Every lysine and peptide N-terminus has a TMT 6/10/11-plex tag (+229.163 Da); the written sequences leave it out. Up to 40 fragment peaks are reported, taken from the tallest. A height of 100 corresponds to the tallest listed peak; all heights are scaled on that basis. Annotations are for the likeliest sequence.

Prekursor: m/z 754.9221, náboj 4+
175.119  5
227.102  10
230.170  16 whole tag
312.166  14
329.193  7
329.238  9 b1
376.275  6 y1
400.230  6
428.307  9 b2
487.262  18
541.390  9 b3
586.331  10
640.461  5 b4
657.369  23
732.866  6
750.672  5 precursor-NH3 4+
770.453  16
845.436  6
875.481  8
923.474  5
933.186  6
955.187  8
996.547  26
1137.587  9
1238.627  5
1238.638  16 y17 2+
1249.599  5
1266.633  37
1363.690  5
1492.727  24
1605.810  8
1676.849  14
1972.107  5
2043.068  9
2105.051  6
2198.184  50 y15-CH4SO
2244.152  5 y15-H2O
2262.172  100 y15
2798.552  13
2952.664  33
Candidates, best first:
- VVIVDPETGKEM(+15.99)SVYEAYRK, probability 90%
Chemical formula: C127[13C]12H225N28[15N]3O40S
Cleavages seen: 6 of 19
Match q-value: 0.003
Observed mass: 3015.659 Da
Order not shown by the fragments: P6-R19

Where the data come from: The specimen is from Canis lupus familiaris. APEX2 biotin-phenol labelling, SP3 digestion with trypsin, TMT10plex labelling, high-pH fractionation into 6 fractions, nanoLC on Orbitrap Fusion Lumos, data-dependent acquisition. The sample: strain: MDCK-II. The protease here was trypsin. Acquisition was done on Orbitrap Fusion Lumos.